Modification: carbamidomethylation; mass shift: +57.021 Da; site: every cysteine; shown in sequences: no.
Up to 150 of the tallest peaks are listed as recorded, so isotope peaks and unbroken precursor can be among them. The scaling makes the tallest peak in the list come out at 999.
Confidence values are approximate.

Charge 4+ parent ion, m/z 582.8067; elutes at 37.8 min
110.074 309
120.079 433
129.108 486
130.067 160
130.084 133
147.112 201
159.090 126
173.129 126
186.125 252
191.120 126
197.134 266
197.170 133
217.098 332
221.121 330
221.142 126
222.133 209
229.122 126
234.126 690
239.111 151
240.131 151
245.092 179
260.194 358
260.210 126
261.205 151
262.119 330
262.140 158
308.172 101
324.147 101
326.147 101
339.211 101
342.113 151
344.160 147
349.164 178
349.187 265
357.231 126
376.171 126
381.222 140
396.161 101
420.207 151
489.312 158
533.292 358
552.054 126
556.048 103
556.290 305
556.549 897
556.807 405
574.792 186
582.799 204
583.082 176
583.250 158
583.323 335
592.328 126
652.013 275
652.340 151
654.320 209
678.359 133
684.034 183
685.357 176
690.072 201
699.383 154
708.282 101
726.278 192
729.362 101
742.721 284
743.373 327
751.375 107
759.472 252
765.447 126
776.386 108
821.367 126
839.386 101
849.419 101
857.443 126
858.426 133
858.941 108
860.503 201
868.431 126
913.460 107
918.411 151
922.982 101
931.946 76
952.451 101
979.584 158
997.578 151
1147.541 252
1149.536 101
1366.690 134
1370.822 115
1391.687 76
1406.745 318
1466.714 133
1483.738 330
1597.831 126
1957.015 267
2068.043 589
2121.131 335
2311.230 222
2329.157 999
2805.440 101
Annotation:
147.112,y1
262.140,y2
420.207,y4
533.292,y5
759.472,y7
860.503,y8
997.578,y9
592.328,y10(2+)
685.357,y12(2+)
1483.738,y13
262.119,b2
130.084,y1-17
1466.714,y13-17
245.092,b2-17
776.386,b13-18(2+)
234.126,a2
110.074,imm(H)
120.079,imm(F)
159.090,imm(W)
Top hit: NFNVEKINGEWHTIILASDK (very high, 98%)
Modifications: none; Elemental formula: C105H162N28O32; Calculated monoisotopic mass: 2327.1910 Da; Cleavages seen: 11 of 19; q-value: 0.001

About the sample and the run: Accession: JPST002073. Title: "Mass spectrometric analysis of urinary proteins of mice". Species sampled: Mus musculus. The study identifies urinary proteins that rise when proximal tubular endocytic uptake via megalin is lost. Urine from conditional megalin knockout mice was compared with control mice, and urine from cilastatin-treated C57BL/6J mice with vehicle-treated mice, with four mice per group and two injections per sample. The proteins had been digested by trypsin. These spectra were measured on TripleTOF 5600.